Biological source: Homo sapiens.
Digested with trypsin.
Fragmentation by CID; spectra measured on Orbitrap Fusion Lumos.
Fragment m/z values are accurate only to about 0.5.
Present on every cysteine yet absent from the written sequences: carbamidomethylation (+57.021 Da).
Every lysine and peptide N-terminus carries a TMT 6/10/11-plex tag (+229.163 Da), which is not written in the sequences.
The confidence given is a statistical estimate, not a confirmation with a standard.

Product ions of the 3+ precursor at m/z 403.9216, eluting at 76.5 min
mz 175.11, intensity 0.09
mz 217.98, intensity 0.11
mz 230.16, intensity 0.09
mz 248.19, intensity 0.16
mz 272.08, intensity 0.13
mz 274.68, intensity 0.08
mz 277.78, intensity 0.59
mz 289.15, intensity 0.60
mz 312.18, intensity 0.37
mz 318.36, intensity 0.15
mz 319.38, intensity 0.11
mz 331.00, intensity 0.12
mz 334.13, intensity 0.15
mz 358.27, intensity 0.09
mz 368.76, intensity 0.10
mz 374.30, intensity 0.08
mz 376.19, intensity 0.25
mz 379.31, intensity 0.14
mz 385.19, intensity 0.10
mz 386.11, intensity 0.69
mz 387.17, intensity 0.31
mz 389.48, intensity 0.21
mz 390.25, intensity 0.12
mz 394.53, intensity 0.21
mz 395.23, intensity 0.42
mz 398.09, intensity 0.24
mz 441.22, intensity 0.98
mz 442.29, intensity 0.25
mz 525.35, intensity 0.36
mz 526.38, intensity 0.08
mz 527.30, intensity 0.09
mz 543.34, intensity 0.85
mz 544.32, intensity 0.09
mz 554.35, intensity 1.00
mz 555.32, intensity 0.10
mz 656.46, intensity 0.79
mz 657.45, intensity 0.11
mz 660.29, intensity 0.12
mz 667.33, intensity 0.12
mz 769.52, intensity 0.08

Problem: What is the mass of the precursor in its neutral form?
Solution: From (m/z − 1.00728) × 3 we get 1208.743 Da.

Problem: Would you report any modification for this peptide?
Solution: None.

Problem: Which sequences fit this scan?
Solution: LVTILEHR
Estimated confidence: 0.99

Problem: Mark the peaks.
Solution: y1 175.11, y2 312.18, y3 441.22, y4 554.35, y4++ 277.78, y5 667.33, y5++ 334.13, b3 543.34, b4 656.46, b5 769.52, b3-H2O 525.35, b5++ or y6++ 385.19, parent-H2O+++ 398.09, b3-H2O iso1 526.38, b3 iso1 544.32, y4 iso1 555.32, b4 iso1 657.45

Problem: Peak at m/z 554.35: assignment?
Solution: The ion observed at m/z 554.35 is y4. It represents the last 4 residues (LEHR), charge 1+.